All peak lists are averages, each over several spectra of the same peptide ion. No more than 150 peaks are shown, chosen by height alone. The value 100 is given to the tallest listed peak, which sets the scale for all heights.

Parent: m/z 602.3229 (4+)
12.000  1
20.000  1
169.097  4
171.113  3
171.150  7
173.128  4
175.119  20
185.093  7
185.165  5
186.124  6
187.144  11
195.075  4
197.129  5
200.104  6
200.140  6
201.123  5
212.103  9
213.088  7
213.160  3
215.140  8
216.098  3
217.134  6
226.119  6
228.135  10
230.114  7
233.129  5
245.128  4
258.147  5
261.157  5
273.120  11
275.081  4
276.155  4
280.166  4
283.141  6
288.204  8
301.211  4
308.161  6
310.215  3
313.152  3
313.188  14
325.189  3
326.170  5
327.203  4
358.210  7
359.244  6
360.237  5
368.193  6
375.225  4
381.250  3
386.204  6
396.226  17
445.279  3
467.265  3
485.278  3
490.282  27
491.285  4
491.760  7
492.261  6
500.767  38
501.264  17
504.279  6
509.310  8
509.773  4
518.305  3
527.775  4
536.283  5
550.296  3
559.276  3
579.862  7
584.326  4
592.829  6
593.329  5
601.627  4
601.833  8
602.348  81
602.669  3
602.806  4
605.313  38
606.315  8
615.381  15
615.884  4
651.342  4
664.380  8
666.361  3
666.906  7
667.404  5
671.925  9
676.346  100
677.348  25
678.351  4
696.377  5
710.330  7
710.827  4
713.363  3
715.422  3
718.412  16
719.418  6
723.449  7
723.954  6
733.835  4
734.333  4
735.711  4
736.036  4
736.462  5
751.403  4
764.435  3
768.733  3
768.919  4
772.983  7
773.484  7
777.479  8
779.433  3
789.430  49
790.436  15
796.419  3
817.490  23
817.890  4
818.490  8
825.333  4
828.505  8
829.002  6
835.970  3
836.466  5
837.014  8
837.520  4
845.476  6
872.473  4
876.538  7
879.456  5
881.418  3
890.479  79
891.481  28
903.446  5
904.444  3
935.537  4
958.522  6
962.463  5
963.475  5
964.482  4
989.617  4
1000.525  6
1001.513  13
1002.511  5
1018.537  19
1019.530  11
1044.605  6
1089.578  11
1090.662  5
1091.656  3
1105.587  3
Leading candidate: PVAPDANEPVK[+86.0368]LAQTIADMALR (confidence 98%)
Modifications: hydroxyisobutyrylation on K11; Monoisotopic mass: 2405.2624 Da; Share of listed intensity explained: 50%; Bonds covered: 11 of 21; Species: Escherichia coli; Order taken from the database: P1-V2, A3-L12
Peak annotations:
* 169.097 = internal AP
* 171.113 = internal VA
* 175.119 = y1
* 185.093 = internal PD-CO
* 187.144 = internal TI-CO
* 197.129 = b2
* 200.104 = internal AQ
* 212.103 = internal QT-H2O
* 213.088 = internal PD
* 215.140 = internal TI
* 230.114 = internal QT
* 288.204 = y2
* 308.161 = internal EPV-H2O
* 313.188 = internal LAQ
* 326.170 = internal EPV
* 359.244 = y3
* 490.282 = y4
* 491.285 = y4 iso1
* 500.767 = y9-H2O 2+
* 501.264 = y9-H2O 2+ iso1
* 509.773 = y9 2+
* 536.283 = y10-H2O 2+
* 592.829 = y11-H2O 2+
* 593.329 = y11-H2O 2+ iso1
* 605.313 = y5
* 606.315 = y5 iso1
* 676.346 = y6
* 677.348 = y6 iso1
* 678.351 = y6 iso2
* 723.449 = internal PVK[+86.0368]LAQ
* 789.430 = y7
* 790.436 = y7 iso1
* 872.473 = y8-H2O
* 890.479 = y8
* 891.481 = y8 iso1
* 1000.525 = y9-H2O
* 1001.513 = y9-NH3
* 1002.511 = y9-NH3 iso1
* 1018.537 = y9
* 1019.530 = y9 iso1
* 1089.578 = y10
* 1105.587 = y20 2+

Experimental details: The sample was sourced from Escherichia coli. The technique used to fragment the peptides was HCD.